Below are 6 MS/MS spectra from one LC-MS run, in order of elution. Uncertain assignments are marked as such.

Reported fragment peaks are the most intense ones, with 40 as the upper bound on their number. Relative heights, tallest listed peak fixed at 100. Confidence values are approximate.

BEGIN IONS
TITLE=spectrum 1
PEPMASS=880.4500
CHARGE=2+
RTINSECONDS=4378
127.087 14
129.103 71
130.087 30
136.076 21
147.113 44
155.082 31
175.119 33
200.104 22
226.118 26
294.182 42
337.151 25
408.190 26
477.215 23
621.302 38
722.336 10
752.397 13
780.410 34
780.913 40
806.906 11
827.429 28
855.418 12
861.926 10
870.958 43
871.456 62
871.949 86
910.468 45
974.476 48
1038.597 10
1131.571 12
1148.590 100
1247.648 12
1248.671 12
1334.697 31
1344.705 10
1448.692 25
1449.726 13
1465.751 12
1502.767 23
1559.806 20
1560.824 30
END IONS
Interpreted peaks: y9 = 1148.590, y1-H2O = 129.103, precursor-NH3²⁺ = 871.456, y1 = 147.113, precursor-H2O²⁺ = 870.958, y2 = 294.182, y14²⁺ 13C = 780.913, y14²⁺ = 780.410, internal GP = 155.082, y11 = 1334.697, y1-NH3 = 130.087, internal AGP = 226.118, b5-NH3 = 408.190, b4-NH3 = 337.151, b14-NH3 = 1448.692, y13 = 1502.767, b2 = 200.104, y14 = 1559.806, internal GP-CO = 127.087, y9-NH3 = 1131.571, y10 = 1247.648, b14 = 1465.751, b15²⁺ = 806.906
Rank 1: QAGPASVPLRTEEEFK with an M+1 precursor
Est. probability: 85%
Next best: another sequence or form 15%
Molecular formula: C77H123N21O26
Share of listed intensity explained: 63%
Bond coverage: 7 of 15

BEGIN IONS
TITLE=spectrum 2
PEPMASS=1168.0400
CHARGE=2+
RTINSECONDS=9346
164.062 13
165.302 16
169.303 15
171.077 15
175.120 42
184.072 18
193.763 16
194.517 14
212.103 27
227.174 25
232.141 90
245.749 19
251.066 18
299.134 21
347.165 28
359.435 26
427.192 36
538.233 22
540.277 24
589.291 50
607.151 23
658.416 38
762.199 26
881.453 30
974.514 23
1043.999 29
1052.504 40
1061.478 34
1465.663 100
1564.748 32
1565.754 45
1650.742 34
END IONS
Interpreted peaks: y12 = 1465.663, y2 = 232.141, y5 = 589.291, y13 13C = 1565.754, y1 = 175.120, y19²⁺ = 1052.504, internal PGGSQ = 427.192, y9 = 1061.478, y13 = 1564.748, y19-NH3²⁺ = 1043.999, y3 = 347.165, internal PGG = 212.103, internal PGGSQL = 540.277, internal PGGS = 299.134
Rank 1: TEPGGSQLVEQFTQQDLEDGR with an M+1 precursor
Est. probability: 70%
Next best: TEPGGSQ[+0.9840]LVEQFTQQDLEDGR 20%
Deamidation and a 13C precursor both add about 1 Da.

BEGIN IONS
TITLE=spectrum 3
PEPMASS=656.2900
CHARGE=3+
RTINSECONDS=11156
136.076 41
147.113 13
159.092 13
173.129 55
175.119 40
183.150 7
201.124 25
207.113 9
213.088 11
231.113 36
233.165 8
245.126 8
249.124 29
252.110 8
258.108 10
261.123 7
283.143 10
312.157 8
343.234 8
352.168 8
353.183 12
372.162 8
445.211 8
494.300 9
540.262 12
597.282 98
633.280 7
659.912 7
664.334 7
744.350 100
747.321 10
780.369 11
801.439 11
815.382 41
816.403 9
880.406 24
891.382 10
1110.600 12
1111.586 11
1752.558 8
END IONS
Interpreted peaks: y6 = 744.350, y5 = 597.282, y7 = 815.382, y1 = 175.119, a2 = 249.124, y4 = 540.262, b7-H2O = 891.382, internal FGF = 352.168, y2-NH3 = 245.126, internal HN = 252.110
Rank 1: EFSFHNFN[+0.9840]QAFGFMSR
Est. probability: 50%
Next best: EFSFHNFNQ[+0.9840]AFGFMSR 30%; EFSFHN[+0.9840]FNQAFGFMSR 10%
The fragments leave the site open.

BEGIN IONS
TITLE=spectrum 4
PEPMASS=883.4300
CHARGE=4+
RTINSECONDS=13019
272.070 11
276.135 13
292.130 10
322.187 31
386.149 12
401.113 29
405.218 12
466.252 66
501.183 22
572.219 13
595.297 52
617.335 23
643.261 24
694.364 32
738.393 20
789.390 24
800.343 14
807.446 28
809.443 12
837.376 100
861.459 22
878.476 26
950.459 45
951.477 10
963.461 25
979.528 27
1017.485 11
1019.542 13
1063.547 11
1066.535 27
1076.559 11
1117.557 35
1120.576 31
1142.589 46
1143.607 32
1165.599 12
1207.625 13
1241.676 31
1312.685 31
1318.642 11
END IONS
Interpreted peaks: y4 = 466.252, y5 = 595.297, y10 = 1142.589, y21²⁺ = 1117.557, y6 = 694.364, y11 = 1241.676, y12 = 1312.685, y7 = 807.446, y9 = 979.528, y8 = 878.476, y8-NH3 = 861.459, b6 = 800.343, internal PQC[+57.0215] = 386.149
Rank 1: LDPQC[+57.0215]WGVNVQPYSGSPAN[+0.9840]FAVYTALVEPHGR
Est. probability: 60%
Next best: LDPQC[+57.0215]WGVNVQPYSGSPANFAVYTALVEPHGR with an M+1 precursor 20%; LDPQC[+57.0215]WGVN[+0.9840]VQPYSGSPANFAVYTALVEPHGR 5%; another sequence or form 15%

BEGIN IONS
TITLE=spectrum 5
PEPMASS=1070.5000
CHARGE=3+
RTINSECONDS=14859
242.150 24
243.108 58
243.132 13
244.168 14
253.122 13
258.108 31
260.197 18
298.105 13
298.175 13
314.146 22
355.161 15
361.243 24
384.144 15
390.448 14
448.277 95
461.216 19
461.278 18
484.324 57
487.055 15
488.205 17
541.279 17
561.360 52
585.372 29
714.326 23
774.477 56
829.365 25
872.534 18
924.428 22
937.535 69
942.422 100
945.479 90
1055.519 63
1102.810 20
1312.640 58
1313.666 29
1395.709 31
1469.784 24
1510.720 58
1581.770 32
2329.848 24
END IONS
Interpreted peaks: b8 = 942.422, y4 = 448.277, y8 = 937.535, b9 = 1055.519, b11 = 1312.640, y13 = 1510.720, y7 = 774.477, y5 = 561.360, y14 = 1581.770, y12 = 1395.709, internal QE = 258.108, internal LQ = 242.150, y3 = 361.243, b6 = 714.326, b8-H2O = 924.428, y2 = 260.197
Rank 1: FNHSVEDLLQEGEEADDDDIYNVLSTLK with an M+1 precursor
Est. probability: 90%
Molecular formula: C138H210N34O54
Share of listed intensity explained: 56%
Bond coverage: 13 of 27

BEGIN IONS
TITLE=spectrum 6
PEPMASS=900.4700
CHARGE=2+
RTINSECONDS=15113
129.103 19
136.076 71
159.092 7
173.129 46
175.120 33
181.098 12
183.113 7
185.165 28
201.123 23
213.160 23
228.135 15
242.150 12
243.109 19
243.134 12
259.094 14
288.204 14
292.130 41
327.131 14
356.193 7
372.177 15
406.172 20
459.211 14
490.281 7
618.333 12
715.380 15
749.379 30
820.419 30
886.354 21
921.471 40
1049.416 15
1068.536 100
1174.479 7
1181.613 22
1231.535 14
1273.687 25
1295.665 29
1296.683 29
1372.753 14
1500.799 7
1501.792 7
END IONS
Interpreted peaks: y9 = 1068.536, Y immonium = 136.076, internal YQ = 292.130, y8 = 921.471, y1 = 175.120, y7 = 820.419, y6 = 749.379, y11 = 1295.665, a2 = 185.165, b2 = 213.160, b10 = 1181.613, internal YQN = 406.172, internal QN = 243.109, internal NI = 228.135, y2 = 288.204, b5 = 618.333, y4 = 490.281, internal QNI = 356.193
Rank 1: LVYQNIFTAMQAMIR with an M+1 precursor
Est. probability: 80%
Next best: LVYQ[+0.9840]NIFTAMQAMIR 10%
Deamidation and a 13C precursor both add about 1 Da.

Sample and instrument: Biological source: Homo sapiens. Protein digestion was performed with trypsin. The method of fragmentation was HCD.